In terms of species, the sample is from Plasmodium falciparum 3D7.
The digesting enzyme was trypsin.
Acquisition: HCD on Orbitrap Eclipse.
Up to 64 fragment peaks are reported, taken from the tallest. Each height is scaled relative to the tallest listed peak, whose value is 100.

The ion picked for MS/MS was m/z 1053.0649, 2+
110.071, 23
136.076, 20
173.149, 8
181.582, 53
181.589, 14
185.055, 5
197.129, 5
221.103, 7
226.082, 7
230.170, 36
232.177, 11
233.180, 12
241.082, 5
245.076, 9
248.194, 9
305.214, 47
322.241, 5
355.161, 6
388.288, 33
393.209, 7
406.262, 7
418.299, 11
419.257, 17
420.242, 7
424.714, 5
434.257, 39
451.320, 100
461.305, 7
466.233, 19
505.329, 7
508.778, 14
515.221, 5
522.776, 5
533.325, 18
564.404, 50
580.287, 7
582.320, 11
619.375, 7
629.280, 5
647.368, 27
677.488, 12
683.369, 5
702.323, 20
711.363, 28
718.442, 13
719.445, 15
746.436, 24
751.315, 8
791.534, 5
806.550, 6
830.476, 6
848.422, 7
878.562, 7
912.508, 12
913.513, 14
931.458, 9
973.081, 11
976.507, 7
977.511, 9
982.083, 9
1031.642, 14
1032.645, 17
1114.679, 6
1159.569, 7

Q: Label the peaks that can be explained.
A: 451.320 (y1), 564.404 (y2), 677.488 (y3), 1031.642 (y6), 434.257 (b1), 533.325 (b2), 647.368 (b3), 746.436 (b4), 1114.679 (y7-H3PO4), 976.507 (b6-H3PO4), 406.262 (a1), 505.329 (a2), 619.375 (a3), 718.442 (a4), 355.161 (int. PEQ), 305.214 (intact tag), 1032.645 (y6 13C)

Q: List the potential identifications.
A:
#1 (+304.21)-EVNVM(+15.99)T(+79.97)PEQILK(+304.21): 99%